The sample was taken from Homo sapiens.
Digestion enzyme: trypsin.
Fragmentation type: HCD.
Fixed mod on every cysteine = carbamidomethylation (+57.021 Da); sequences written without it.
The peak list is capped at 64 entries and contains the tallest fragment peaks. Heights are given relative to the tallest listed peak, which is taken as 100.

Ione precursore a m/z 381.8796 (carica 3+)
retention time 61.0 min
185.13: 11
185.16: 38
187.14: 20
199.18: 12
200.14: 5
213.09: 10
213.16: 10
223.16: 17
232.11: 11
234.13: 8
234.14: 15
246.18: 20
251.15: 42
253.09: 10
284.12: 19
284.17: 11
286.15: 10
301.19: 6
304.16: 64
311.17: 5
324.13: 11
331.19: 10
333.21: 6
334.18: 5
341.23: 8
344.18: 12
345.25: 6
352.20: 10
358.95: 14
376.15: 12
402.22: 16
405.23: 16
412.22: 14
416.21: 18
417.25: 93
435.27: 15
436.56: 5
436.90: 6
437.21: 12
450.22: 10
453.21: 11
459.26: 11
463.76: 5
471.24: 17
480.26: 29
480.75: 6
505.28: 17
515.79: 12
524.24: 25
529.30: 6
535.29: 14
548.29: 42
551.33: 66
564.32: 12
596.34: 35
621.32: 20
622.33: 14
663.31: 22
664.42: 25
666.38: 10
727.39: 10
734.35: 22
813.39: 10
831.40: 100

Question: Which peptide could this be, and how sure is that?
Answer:
1. ALKPAN(deam)MLER	very strong

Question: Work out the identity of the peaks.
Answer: 185.13 b2; 284.12 internal-PAN(deam); 286.15 y2-H2O; 304.16 y2; 412.22 b8-NH3 2+; 416.21 y7 2+; 417.25 y3; 471.24 y8-H2O 2+; 480.26 y8 2+; 548.29 y4; 596.34 b6; 663.31 y5; 727.39 b7; 734.35 y6; 813.39 y7-H2O; 831.40 y7

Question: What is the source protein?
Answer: N-alpha-acetyltransferase 15, NatA auxiliary subunit (NAA15, Q9BXJ9), residues 267 to 276.

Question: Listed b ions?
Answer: b2, b6 and b7.

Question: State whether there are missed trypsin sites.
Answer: No missed cleavages.